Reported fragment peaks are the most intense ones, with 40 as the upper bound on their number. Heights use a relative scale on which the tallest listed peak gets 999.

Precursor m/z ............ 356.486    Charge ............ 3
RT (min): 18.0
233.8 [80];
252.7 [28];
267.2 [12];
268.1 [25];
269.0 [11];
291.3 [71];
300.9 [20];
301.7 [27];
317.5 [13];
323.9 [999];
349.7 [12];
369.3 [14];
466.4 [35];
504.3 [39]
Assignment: RS(+79.97)PT(+79.97)PPPR
Confidence in the match: strong
Mods: phosphorylation on S2 and phosphorylation on T4; Calculated monoisotopic mass: 1066.4362 Da; Measured neutral mass: 1066.436 Da
Marked peaks: y4 466.4 | y4²⁺ 233.8 | b4-H3PO4 504.3 | b4-H3PO4²⁺ 252.7 | precursor-H3PO4³⁺ 323.9

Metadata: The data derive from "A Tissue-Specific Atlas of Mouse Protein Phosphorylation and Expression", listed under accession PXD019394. Organism: Mus musculus. Sample details: run type: fraction series; material: testis; extract: phosphopeptides, SCX-IMAC enrichment; fraction: 7. The sample was digested using trypsin. Peptides were fragmented with CID and the spectra were recorded on LTQ Orbitrap. Fragment tolerance: 0.5 m/z.